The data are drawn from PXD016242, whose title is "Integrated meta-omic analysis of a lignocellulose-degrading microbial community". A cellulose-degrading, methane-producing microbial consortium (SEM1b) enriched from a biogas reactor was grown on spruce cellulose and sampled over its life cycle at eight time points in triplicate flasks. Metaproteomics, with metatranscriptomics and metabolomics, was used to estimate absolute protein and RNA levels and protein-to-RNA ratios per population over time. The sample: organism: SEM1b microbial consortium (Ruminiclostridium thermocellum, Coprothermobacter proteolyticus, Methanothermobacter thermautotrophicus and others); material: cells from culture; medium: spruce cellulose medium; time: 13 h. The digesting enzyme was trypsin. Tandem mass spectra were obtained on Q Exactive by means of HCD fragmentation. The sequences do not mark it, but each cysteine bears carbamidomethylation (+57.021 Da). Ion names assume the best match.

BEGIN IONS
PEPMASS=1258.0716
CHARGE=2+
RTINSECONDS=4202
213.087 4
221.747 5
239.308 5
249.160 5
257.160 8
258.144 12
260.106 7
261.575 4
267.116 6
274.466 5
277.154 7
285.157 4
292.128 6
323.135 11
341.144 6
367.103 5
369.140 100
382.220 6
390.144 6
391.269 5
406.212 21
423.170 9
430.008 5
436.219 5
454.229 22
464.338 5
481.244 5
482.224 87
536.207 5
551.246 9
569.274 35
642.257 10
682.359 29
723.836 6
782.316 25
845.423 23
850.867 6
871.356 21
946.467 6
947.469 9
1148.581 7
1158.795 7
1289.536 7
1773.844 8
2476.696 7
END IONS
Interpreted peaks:
m/z 249.160: int(YI-28)
m/z 257.160: y2-18
m/z 258.144: y2-17
m/z 260.106: int(MQ)
m/z 277.154: int(YI)
m/z 292.128: int(QY)
m/z 341.144: a4
m/z 369.140: b4
m/z 390.144: int(CTGA)
m/z 406.212: y3
m/z 423.170: int(YMQ)
m/z 454.229: a5
m/z 482.224: b5
m/z 569.274: y4
m/z 642.257: b6
m/z 682.359: y5
m/z 782.316: b8-18
m/z 845.423: y6
m/z 871.356: b9
m/z 946.467: y7
Candidate: [Gln->pyro-Glu]-QAADLCTGAYMQYITYLYMQK
Estimated confidence: 90%
Modifications: cyclisation to pyroglutamate on the N-terminus
Formula: C113H167N25O34S3
Calculated monoisotopic mass: 2514.1269 Da
Share of listed intensity explained: 75%
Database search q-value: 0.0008
Taxon: Coprothermobacter proteolyticus
Observed mass: 2514.129 Da
Order taken from the database: Q1-D4, T7-A9, Y10-I14, M19-K21